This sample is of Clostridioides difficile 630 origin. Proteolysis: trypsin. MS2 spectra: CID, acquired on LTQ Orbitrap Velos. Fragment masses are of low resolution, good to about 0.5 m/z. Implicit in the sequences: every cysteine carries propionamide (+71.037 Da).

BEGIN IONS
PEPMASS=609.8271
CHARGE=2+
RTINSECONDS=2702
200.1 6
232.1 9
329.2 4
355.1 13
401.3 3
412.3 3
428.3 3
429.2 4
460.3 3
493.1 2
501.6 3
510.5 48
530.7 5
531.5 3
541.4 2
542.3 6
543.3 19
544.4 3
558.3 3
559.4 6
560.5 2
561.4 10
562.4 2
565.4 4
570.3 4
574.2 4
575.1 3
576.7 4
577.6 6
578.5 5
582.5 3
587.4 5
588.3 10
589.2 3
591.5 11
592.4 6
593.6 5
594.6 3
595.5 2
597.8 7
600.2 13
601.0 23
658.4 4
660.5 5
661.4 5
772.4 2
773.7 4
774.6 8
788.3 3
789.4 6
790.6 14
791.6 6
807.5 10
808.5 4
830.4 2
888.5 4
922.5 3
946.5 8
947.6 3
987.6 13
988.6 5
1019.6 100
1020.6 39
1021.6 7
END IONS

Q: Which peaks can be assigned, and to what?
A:
- y2 +GR, 232.1
- y4 +ID, 460.3
- y5 +T, 561.4
- y6 +V, 660.5
- y7 +F, 807.5
- y8 +D, 922.5
- y9 +P, 1019.6
- y9 2+, 510.5
- b4, 412.3
- b5 +F, 559.4
- b6 +V, 658.4
- b9 +TID, 987.6
- y5-H2O, 543.3
- y7-H2O, 789.4
- b5-H2O, 541.4
- b5-NH3, 542.3
- p-H2O 2+, 601.0
- b5 isotope, 560.5
- y5 isotope, 562.4
- y7 isotope, 808.5
- b9 isotope, 988.6
- y9 isotope, 1020.6

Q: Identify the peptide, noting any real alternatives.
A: AKPDFVTIDGR (confidence 99%)